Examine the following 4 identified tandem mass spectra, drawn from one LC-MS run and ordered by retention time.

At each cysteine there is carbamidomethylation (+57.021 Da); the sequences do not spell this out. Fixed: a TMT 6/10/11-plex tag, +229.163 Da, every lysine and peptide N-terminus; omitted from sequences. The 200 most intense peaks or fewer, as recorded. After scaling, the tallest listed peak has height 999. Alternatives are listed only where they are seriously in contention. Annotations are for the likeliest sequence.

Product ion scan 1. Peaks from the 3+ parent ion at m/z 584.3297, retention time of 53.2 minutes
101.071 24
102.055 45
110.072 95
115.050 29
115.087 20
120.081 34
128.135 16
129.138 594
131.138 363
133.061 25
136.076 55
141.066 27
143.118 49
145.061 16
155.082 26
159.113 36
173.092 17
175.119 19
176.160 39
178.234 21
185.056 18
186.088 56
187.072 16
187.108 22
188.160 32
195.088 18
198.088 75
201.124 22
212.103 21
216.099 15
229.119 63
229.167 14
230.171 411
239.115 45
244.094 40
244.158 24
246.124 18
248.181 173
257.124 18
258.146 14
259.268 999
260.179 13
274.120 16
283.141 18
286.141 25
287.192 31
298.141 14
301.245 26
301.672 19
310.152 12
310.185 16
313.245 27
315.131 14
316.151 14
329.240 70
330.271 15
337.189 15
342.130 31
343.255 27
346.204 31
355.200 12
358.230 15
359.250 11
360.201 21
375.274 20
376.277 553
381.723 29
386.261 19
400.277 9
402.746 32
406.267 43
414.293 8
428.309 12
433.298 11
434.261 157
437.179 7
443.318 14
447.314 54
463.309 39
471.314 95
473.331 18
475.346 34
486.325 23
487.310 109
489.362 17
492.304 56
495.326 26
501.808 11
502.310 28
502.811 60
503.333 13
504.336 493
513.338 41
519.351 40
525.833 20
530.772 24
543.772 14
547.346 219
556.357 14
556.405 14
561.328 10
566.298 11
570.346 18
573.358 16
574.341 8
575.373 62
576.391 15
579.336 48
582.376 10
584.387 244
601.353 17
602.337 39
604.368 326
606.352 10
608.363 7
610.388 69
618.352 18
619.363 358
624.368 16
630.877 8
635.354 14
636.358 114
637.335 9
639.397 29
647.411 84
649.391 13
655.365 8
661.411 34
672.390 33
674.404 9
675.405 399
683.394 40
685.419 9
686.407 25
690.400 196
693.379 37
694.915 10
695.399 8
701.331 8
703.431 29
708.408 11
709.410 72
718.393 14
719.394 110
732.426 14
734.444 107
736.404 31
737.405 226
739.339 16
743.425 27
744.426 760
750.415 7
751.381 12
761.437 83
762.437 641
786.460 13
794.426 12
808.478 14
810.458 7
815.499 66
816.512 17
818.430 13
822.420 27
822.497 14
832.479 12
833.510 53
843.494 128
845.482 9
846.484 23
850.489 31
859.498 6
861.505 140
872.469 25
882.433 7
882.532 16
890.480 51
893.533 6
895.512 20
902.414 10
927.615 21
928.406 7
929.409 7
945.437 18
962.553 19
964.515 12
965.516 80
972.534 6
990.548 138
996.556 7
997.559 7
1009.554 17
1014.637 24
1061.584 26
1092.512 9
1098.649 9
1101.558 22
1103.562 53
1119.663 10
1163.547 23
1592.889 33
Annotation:
m/z 376.28: y1 +K
m/z 504.34: y2 +Q
m/z 619.36: y3 +N[Deamidated]
m/z 310.19: y3 2+
m/z 690.40: y4 +A
m/z 761.44: y5 +A
m/z 890.48: y6 +E
m/z 287.19: b1 +G
m/z 434.26: b2 +F
m/z 547.35: b3 +I
m/z 604.37: b4 +G
m/z 675.41: b5 +A
m/z 762.44: b6 +S
m/z 861.51: b7 +V
m/z 990.55: b8 +E
m/z 1061.58: b9 +A
m/z 359.25: y1-NH3
m/z 486.33: y2-H2O
m/z 487.31: y2-NH3
m/z 244.16: y2-NH3 2+
m/z 601.35: y3-H2O
m/z 602.34: y3-NH3
m/z 301.67: y3-NH3 2+
m/z 672.39: y4-H2O
m/z 337.19: y4-NH3 2+
m/z 872.47: y6-H2O
m/z 744.43: b6-H2O
m/z 843.49: b7-H2O
m/z 972.53: b8-H2O
m/z 406.27: a2
m/z 519.35: a3
m/z 647.41: a5
m/z 734.44: a6
m/z 833.51: a7
m/z 962.55: a8
m/z 159.11: int. SV-CO
m/z 187.07: int. AN[Deamidated]
m/z 187.11: int. SV
m/z 198.09: int. GAS-H2O
m/z 201.12: int. VE-CO
m/z 216.10: int. GAS
m/z 229.12: int. VE
m/z 244.09: int. N[Deamidated]Q
m/z 258.15: int. ASV
m/z 298.14: int. SVE-H2O
m/z 315.13: int. AN[Deamidated]Q
m/z 316.15: int. SVE
m/z 101.07: imm Q
m/z 102.06: imm E
m/z 120.08: imm F
m/z 230.17: whole tag
m/z 128.14: reporter
m/z 129.14: reporter
m/z 131.14: reporter
Top hit: GFIGASVEAAN[Deamidated]QK, 99%

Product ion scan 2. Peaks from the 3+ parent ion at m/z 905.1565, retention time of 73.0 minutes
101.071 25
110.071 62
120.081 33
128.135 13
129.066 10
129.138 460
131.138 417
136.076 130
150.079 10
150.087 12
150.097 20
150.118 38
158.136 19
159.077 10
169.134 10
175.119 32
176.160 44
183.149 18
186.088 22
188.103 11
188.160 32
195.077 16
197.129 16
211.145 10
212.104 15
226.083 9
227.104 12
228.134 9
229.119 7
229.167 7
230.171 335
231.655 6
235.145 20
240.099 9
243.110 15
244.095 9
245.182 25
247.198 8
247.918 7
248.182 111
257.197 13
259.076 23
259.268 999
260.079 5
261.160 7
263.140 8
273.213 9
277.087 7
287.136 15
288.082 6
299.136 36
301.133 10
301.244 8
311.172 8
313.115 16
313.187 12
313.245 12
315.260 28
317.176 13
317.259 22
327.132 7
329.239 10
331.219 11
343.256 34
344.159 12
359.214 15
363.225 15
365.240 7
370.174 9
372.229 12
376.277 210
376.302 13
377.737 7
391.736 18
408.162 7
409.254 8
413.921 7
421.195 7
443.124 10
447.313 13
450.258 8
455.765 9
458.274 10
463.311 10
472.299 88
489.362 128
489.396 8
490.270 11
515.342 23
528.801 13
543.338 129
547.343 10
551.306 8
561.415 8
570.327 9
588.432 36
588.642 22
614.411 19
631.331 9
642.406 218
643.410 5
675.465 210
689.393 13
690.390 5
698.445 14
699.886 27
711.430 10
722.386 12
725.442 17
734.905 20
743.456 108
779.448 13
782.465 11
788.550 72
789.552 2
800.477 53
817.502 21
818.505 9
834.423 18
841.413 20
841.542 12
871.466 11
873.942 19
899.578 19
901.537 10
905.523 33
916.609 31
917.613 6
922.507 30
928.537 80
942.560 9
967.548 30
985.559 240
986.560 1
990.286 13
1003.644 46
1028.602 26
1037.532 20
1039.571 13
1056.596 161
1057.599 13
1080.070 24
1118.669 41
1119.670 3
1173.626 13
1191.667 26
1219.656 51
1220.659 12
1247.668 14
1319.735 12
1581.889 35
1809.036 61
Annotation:
m/z 376.28: y1 +K
m/z 489.36: y2 +L
m/z 245.18: y2 2+
m/z 588.43: y3 +V
m/z 675.47: y4 +S
m/z 788.55: y5 +I
m/z 916.61: y6 +Q
m/z 1003.64: y7 +S
m/z 1118.67: y8 +N[Deamidated]
m/z 343.26: b1 +I
m/z 472.30: b2 +E
m/z 543.34: b3 +A
m/z 642.41: b4 +V
m/z 743.46: b5 +T
m/z 800.48: b6 +G
m/z 928.54: b7 +Q
m/z 985.56: b8 +G
m/z 1056.60: b9 +A
m/z 1219.66: b10 +Y
m/z 899.58: y6-NH3
m/z 725.44: b5-H2O
m/z 782.47: b6-H2O
m/z 967.55: b8-H2O
m/z 1039.57: b9-NH3
m/z 315.26: a1
m/z 515.34: a3
m/z 614.41: a4
m/z 1028.60: a9
m/z 1191.67: a10
m/z 129.07: int. GA
m/z 159.08: int. TG
m/z 186.09: int. GQ
m/z 229.12: int. VE
m/z 235.15: int. YV-CO
m/z 243.11: int. GQG
m/z 259.08: int. EM[Oxidation]-H2O
m/z 263.14: int. YV
m/z 277.09: int. EM[Oxidation]
m/z 287.14: int. TGQ
m/z 344.16: int. TGQG
m/z 101.07: imm Q
m/z 136.08: imm Y
m/z 230.17: whole tag
m/z 128.14: reporter
m/z 129.14: reporter
m/z 131.14: reporter
m/z 260.08: int. EM[Oxidation]-H2O 13C
m/z 643.41: b4 13C
m/z 789.55: y5 13C
m/z 917.61: y6 13C
m/z 986.56: b8 13C
m/z 1057.60: b9 13C
m/z 1119.67: y8 13C
m/z 1220.66: b10 13C
Top hit: IEAVTGQGAYVEM[Oxidation]N[Deamidated]SQISVLK as its M+1 isotope, 90%

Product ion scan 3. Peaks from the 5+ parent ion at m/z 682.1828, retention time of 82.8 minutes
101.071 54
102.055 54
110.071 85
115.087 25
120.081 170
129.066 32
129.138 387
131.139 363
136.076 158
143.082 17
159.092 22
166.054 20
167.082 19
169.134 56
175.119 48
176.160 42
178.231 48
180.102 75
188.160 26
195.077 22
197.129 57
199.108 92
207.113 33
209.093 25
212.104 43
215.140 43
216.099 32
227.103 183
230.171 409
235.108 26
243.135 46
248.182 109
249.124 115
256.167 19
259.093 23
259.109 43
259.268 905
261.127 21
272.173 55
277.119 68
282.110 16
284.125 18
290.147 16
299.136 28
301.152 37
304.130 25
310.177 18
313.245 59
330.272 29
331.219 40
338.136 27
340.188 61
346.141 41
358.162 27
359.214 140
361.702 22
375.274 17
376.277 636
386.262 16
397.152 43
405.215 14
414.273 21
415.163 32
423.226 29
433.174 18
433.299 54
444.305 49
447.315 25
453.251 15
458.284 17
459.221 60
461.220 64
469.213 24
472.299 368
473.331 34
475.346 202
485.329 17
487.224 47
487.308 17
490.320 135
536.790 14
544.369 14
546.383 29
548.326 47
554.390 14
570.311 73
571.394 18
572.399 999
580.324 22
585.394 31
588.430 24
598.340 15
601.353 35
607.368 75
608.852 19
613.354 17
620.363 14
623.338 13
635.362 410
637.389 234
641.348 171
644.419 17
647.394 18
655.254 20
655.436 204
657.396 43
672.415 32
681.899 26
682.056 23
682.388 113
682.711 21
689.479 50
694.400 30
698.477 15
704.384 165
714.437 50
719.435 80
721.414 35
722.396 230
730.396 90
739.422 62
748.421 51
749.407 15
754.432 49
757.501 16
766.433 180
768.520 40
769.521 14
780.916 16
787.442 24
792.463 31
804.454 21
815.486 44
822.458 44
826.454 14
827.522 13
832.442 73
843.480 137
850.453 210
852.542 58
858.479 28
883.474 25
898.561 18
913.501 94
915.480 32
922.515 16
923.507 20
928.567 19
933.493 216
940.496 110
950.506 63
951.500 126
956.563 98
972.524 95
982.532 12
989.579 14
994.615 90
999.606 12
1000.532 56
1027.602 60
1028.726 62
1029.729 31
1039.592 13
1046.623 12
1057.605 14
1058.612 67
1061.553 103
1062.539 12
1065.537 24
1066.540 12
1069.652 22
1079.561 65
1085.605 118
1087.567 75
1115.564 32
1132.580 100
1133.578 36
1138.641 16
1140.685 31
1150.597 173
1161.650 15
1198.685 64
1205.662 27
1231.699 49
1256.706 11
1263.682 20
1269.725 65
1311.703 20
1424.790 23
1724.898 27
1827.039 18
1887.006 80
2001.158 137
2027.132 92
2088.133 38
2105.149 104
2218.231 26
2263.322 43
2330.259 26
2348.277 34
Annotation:
m/z 376.28: y1 +K
m/z 475.35: y2 +V
m/z 572.40: y3 +P
m/z 719.44: y4 +M[Oxidation]
m/z 1058.61: y7 +PEI
m/z 359.21: b1 +E
m/z 472.30: b2 +L
m/z 635.36: b3 +Y
m/z 722.40: b4 +S
m/z 850.45: b5 +Q
m/z 951.50: b6 +T
m/z 1079.56: b7 +Q
m/z 1150.60: b8 +A
m/z 1263.68: b9 +I
m/z 2348.28: b16
m/z 554.39: y3-H2O
m/z 655.44: y4-CH4SO
m/z 768.52: y5-CH4SO
m/z 815.49: y5-NH3
m/z 994.62: y7-CH4SO
m/z 1269.73: y18-H2O 2+
m/z 704.38: b4-H2O
m/z 832.44: b5-H2O
m/z 933.49: b6-H2O
m/z 1061.55: b7-H2O
m/z 1062.54: b7-NH3
m/z 1132.58: b8-H2O
m/z 2088.13: b14-H2O
m/z 2330.26: b16-H2O
m/z 331.22: a1
m/z 444.31: a2
m/z 607.37: a3
m/z 694.40: a4
m/z 822.46: a5
m/z 923.51: a6
m/z 169.13: int. PV-CO
m/z 197.13: int. PV
m/z 199.11: int. EP-CO
m/z 209.09: int. EP-H2O
m/z 215.14: int. EI-CO
m/z 216.10: int. SQ
m/z 227.10: int. EP
m/z 243.14: int. EI
m/z 259.09: int. EE
m/z 261.13: int. IM[Oxidation]
m/z 301.15: int. TQA
m/z 340.19: int. IEP
m/z 487.22: int. PEIM[Oxidation]
m/z 487.31: int. KE
m/z 585.39: int. LNK
m/z 601.35: int. NKE
m/z 698.48: int. ILNK
m/z 714.44: int. LNKE
m/z 730.40: int. NKEE
m/z 101.07: imm Q
m/z 102.06: imm E
m/z 136.08: imm Y
m/z 230.17: whole tag
m/z 129.14: reporter
m/z 131.14: reporter
m/z 769.52: y5-CH4SO 13C
m/z 1133.58: b8-H2O 13C
Top hit: ELYSQTQAILNKEEIEPEIM[Oxidation]PVK as its M+1 isotope, 98%

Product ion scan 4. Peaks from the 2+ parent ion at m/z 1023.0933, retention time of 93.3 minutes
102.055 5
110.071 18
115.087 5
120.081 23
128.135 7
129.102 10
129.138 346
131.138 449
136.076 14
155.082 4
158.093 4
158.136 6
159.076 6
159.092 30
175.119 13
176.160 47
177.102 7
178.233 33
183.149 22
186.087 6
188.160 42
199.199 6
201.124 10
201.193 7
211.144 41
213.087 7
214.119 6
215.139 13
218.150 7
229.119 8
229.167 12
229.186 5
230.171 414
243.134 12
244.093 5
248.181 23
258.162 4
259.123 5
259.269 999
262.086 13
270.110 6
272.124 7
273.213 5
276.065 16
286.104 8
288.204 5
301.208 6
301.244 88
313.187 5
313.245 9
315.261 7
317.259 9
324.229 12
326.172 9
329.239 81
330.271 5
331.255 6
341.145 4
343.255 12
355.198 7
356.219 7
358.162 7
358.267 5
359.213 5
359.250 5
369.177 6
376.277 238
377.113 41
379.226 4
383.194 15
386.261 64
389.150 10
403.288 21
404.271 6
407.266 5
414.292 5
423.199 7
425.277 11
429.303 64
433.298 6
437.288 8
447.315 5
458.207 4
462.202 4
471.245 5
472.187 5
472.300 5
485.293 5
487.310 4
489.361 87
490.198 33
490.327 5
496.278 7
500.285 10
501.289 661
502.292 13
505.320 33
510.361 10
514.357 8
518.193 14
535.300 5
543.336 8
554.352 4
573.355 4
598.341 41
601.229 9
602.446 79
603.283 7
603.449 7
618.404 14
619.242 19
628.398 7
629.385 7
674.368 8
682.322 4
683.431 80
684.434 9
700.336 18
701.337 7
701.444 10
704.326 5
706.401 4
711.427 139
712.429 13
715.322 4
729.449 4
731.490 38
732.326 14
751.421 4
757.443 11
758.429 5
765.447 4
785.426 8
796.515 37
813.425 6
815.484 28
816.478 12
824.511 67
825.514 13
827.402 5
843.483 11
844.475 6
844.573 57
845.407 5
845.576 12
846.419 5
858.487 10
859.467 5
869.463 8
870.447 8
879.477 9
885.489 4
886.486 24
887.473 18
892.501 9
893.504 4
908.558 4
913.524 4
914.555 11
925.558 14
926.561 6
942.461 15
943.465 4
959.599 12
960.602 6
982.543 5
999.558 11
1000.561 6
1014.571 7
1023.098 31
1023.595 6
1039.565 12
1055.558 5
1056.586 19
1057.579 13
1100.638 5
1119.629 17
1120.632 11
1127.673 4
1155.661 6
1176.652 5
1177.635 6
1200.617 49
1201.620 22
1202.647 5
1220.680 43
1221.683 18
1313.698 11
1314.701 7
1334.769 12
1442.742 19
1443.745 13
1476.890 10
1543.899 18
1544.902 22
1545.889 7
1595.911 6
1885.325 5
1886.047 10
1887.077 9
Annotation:
m/z 376.28: y1 +K
m/z 489.36: y2 +I
m/z 602.45: y3 +L
m/z 731.49: y4 +E
m/z 844.57: y5 +L
m/z 959.60: y6 +D
m/z 1119.63: y7 +C
m/z 1220.68: y8 +T
m/z 1543.90: y11 +PLI
m/z 858.49: y13 2+ +GD
m/z 329.24: b1 +V
m/z 386.26: b2 +G
m/z 501.29: b3 +D
m/z 598.34: b4 +P
m/z 711.43: b5 +L
m/z 824.51: b6 +I
m/z 925.56: b7 +T
m/z 1200.62: b9 +CD
m/z 1313.70: b10 +L
m/z 1442.74: b11 +E
m/z 359.25: y1-NH3
m/z 301.24: a1
m/z 358.27: a2
m/z 683.43: a5
m/z 796.52: a6
m/z 183.15: int. PL-CO
m/z 201.12: int. DL-CO
m/z 211.14: int. PL
m/z 213.09: int. DP
m/z 215.14: int. IT
m/z 229.12: int. DL
m/z 243.13: int. LE
m/z 262.09: int. TC
m/z 270.11: int. GDP
m/z 276.07: int. CD
m/z 324.23: int. PLI
m/z 326.17: int. DPL
m/z 356.22: int. LEL
m/z 358.16: int. DLE
m/z 377.11: int. TCD
m/z 383.19: int. GDPL
m/z 389.15: int. CDL
m/z 425.28: int. PLIT
m/z 471.25: int. DLEL
m/z 490.20: int. ITCD
m/z 518.19: int. CDLE
m/z 700.34: int. PLITCD
m/z 102.06: imm E
m/z 230.17: whole tag
m/z 128.14: reporter
m/z 129.14: reporter
m/z 131.14: reporter
m/z 502.29: b3 13C
m/z 603.45: y3 13C
m/z 684.43: a5 13C
m/z 701.34: int. PLITCD 13C
m/z 712.43: b5 13C
m/z 825.51: b6 13C
m/z 845.58: y5 13C
m/z 926.56: b7 13C
m/z 960.60: y6 13C
m/z 1120.63: y7 13C
m/z 1201.62: b9 13C
m/z 1221.68: y8 13C
m/z 1314.70: b10 13C
m/z 1443.75: b11 13C
m/z 1544.90: y11 13C
Top hit: VGDPLITCDLELIK as its M+1 isotope, 99%

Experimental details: The sample material stems from Bacillus subtilis PY79. Recorded for this sample: strain: PY79; material: mature spores; extract: high pH reversed-phase peptide fraction; fraction: 4. Digestion: trypsin. Instrument used: Orbitrap Fusion.